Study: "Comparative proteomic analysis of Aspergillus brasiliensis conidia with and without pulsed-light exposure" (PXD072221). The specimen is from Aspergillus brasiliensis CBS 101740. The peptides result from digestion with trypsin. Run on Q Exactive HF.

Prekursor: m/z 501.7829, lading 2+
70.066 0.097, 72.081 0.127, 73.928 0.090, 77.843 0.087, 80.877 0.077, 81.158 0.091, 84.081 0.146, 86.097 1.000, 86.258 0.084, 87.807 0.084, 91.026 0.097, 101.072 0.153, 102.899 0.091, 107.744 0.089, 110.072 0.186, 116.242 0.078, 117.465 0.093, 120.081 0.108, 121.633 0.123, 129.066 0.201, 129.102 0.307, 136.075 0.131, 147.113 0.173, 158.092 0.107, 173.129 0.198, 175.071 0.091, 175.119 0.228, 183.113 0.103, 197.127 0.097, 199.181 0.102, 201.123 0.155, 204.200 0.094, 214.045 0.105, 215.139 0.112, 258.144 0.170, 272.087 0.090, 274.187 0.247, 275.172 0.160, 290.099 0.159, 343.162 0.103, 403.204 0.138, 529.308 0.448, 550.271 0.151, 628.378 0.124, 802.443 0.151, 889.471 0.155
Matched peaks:
* 70.066 = immonium P
* 72.081 = immonium V
* 86.097 = immonium L/I
* 158.092 = y1-NH3
* 173.129 = a2
* 175.071 = internal SS
* 175.119 = y1
* 183.113 = b2-H2O
* 197.127 = internal VP
* 201.123 = b2
* 258.144 = internal SAV
* 274.187 = y2
* 529.308 = y5
* 628.378 = y6
* 802.443 = y8
* 889.471 = y9
Matches:
* ISSSVPSAVR, 99%
Modified residues: none
Calculated monoisotopic mass: 1001.5506 Da
Bond coverage: 6 of 9
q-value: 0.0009
Protein match: E3 ubiquitin-protein ligase listerin (ASPBRDRAFT_41189, A0A1L9UPA4)
Location: 732-741
Organism: Aspergillus brasiliensis
Observed mass: 1001.551 Da